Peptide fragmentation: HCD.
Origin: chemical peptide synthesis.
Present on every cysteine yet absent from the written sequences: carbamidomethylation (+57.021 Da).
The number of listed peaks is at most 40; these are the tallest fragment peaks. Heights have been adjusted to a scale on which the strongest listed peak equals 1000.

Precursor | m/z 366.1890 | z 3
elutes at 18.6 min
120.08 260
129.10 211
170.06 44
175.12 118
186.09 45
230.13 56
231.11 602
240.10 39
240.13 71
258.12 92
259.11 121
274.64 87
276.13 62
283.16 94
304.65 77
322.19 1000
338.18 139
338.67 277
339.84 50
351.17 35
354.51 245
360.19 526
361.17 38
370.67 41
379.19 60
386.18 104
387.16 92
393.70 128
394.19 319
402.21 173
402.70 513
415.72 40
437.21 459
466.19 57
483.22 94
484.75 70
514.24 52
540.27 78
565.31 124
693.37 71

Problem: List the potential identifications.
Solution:
- QFQQKDFR: 0.99

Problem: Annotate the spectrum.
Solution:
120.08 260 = Imm-F
129.10 211 = unknown
170.06 44 = unknown
175.12 118 = y1
186.09 45 = unknown
230.13 56 = unknown
231.11 602 = unknown
240.10 39 = unknown
240.13 71 = unknown
258.12 92 = b2-H2O
259.11 121 = b2-NH3
274.64 87 = y4-NH3^2
276.13 62 = b2
283.16 94 = y4^2
304.65 77 = unknown
322.19 1000 = y2
338.18 139 = y5-H2O^2
338.67 277 = y5-NH3^2
339.84 50 = unknown
351.17 35 = unknown
354.51 245 = unknown
360.19 526 = prec-H2O^3
361.17 38 = unknown
370.67 41 = unknown
379.19 60 = b6-H2O^2
386.18 104 = b3-H2O
387.16 92 = unknown
393.70 128 = unknown
394.19 319 = unknown
402.21 173 = y6-H2O^2
402.70 513 = y6-NH3^2
415.72 40 = unknown
437.21 459 = y3
466.19 57 = unknown
483.22 94 = unknown
484.75 70 = y7^2
514.24 52 = b4-H2O
540.27 78 = unknown
565.31 124 = y4
693.37 71 = y5

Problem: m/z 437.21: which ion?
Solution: The peak at m/z 437.21 belongs to y3, i.e. the last 3 residues (DFR), charge 1+.

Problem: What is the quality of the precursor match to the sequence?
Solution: Calculation gives m/z 366.1893, hence an error of -0.9 ppm.